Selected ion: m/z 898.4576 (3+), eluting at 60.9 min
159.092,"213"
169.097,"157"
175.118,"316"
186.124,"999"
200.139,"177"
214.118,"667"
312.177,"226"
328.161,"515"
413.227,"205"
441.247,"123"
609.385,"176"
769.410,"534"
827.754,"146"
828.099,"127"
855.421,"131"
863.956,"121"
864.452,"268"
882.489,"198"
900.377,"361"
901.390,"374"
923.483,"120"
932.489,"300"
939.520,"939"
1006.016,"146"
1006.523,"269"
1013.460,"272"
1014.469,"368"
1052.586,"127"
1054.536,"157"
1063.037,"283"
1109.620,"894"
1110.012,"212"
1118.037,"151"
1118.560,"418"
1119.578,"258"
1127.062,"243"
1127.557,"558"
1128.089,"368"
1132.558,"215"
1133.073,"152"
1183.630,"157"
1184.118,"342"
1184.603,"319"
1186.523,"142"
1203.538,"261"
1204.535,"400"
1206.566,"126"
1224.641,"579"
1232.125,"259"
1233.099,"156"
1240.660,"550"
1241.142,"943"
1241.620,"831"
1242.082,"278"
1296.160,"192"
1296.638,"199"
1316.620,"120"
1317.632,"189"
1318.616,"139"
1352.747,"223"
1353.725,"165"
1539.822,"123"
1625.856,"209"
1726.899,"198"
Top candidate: NVNIQNFHTSWKDGLGLC[Carbamidomethyl]ALIHR
How sure: good
Chemical formula: C119H185N37O33S | Calculated mass: 2692.3656 Da | Share of listed intensity explained: 51% | Bond coverage: 18 of 22 | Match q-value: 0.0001 | Protein match: Alpha-actinin-2 (Actn2, Q9JI91) | Location: 170-192 | Order not fixed by the main ion series: N1-V2, S10-W11, A19-I21
Fragment matches: [(159.092, "imm. W"), (175.118, "y1"), (186.124, "a2"), (214.118, "b2"), (312.177, "y2"), (328.161, "b3"), (441.247, "b4"), (609.385, "y5"), (769.410, "y6"), (863.956, "y15²⁺"), (882.489, "y7"), (923.483, "y16-H2O²⁺"), (932.489, "y16²⁺"), (939.520, "y8"), (1006.016, "y17²⁺"), (1006.523, "y17²⁺+i"), (1052.586, "y9"), (1054.536, "y18-NH3²⁺"), (1063.037, "y18²⁺"), (1109.620, "y10"), (1118.560, "y19-NH3²⁺"), (1127.062, "y19²⁺"), (1127.557, "y19²⁺+i"), (1224.641, "y11"), (1232.125, "y21-NH3²⁺"), (1352.747, "y12"), (1625.856, "y14"), (1726.899, "y15")]

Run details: The sample derives from Mus musculus. Sample details: material: tibialis anterior muscle (pooled); extract: diGly (K-ε-GG) ubiquitin remnant peptide enrichment. The peptides come from proteins digested with trypsin. Acquisition details: instrument Orbitrap Fusion Lumos, fragmentation HCD.